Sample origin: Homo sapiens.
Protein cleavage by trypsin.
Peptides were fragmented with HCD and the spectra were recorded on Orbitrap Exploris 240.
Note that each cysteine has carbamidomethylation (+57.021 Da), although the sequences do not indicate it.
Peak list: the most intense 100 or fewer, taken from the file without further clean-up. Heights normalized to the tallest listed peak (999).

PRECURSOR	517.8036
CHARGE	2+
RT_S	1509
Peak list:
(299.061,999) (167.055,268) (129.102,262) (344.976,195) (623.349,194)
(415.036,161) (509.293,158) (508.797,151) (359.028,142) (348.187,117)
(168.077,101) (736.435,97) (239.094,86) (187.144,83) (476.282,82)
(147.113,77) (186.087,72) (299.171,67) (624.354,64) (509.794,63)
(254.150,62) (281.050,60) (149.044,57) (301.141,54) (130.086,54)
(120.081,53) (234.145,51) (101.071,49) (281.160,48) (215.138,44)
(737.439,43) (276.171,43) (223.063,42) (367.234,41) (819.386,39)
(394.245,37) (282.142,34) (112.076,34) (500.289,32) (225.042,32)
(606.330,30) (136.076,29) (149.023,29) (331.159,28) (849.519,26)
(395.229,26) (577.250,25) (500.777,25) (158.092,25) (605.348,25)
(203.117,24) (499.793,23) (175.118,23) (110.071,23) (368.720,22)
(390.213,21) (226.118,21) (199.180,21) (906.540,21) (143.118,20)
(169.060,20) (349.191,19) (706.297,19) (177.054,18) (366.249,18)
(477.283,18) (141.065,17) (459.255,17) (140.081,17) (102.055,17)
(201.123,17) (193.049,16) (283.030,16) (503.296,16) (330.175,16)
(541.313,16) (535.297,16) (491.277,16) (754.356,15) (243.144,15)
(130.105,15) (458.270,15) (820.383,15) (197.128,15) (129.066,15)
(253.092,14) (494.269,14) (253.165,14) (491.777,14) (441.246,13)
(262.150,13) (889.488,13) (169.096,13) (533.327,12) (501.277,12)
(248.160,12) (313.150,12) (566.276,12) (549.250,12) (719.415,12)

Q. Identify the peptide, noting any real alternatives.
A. QGIIFKNSK 99%

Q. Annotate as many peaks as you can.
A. a1 = 101.071, F immonium = 120.081, y1-H2O = 129.102, y1-NH3 = 130.086, y1-H2O iso1 = 130.105, y1 = 147.113, a2 = 158.092, b2-H2O = 168.077, b2-NH3 = 169.060, b2 = 186.087, y2 = 234.145, b3-H2O = 281.160, b3-NH3 = 282.142, b3 = 299.171, y3-H2O = 330.175, y3-NH3 = 331.159, y3 = 348.187, y3 iso1 = 349.191, y6++ = 368.720, FKN internal = 390.213, b4-H2O = 394.245, b4-NH3 = 395.229, y4-H2O = 458.270, y4-NH3 = 459.255, y4 = 476.282, y4 iso1 = 477.283, IFKN internal = 503.296, prec-H2O++ = 508.797, prec-NH3++ = 509.293, prec-NH3++ iso1 = 509.794, b5-H2O = 541.313, y5 = 623.349, y5 iso1 = 624.354, y6 = 736.435, y6 iso1 = 737.439, y7 = 849.519, y8 = 906.540

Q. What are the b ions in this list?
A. b2 and b3.

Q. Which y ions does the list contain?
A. y1, y2, y3, y4, y5, y6, y7 and y8.

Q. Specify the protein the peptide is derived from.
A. FACT complex subunit SSRP1 (SSRP1, Q08945), residues 28 to 36.

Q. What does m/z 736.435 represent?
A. m/z 736.435 is identified as y6, representing the last 6 residues (IFKNSK), charge 1+.